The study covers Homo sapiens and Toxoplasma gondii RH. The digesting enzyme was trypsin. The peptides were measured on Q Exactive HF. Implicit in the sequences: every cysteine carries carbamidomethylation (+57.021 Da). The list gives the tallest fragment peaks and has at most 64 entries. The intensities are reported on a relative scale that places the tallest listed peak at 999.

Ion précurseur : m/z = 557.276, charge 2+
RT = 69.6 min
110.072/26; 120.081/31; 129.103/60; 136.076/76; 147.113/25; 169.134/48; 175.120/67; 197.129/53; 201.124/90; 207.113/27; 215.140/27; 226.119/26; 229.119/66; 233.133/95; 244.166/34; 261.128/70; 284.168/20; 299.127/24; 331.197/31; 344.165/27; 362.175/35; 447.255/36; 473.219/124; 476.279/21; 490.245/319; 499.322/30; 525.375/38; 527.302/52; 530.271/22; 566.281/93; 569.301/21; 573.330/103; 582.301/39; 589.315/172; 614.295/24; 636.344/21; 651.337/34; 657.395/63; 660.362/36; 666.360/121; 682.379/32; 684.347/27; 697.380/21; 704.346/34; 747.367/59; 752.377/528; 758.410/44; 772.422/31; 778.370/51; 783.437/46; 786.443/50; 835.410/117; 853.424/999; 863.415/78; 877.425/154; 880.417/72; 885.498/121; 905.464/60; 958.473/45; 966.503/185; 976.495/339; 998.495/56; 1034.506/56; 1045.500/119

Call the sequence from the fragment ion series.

From precursor m/z 557.276 and charge 2+, the neutral mass comes to 1112.537 Da.

In the y series, reading runs from the C-terminus and begins at water plus a proton (19.018):
y1 175.120: +156.102 = R
y? 490.245: +315.125 = a gap that may be E + W (this step gives no order)
y? 589.315: +99.070 = V
y? 752.377: +163.062 = Y
y? 853.424: +101.047 = T
y? 966.503: +113.079 = L/I
Delta mass, final y ion to intact peptide (MH+): 147.04 = M(+15.99)

b ions, from the N-terminus, starting at a proton (1.007):
b2 261.128: +260.121 = a gap that may be L/I + M(+15.99), or P + Y (this step gives no order)
b3 362.175: +101.047 = T

These steps get as far as M[Oxidation]LTYV[315.125 Da]R, leaving the gaps open. Leu and Ile weigh the same, so both are written L.

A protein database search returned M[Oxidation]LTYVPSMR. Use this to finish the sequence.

315.125 = PSM (calculated 315.125)
The whole peptide comes to 1112.536 Da, against 1112.537 measured.

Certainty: 99%
Identified fragments: imm(Y) (136.076) | y1 (175.120) | b2-CH4SO (197.129) | internal LT (215.140) | a2 (233.133) | b2 (261.128) | b3-H2O (344.165) | b3 (362.175) | y4-NH3 (473.219) | y4 (490.245) | y5 (589.315) | y6 (752.377) | y7-H2O (835.410) | y7 (853.424) | y8 (966.503)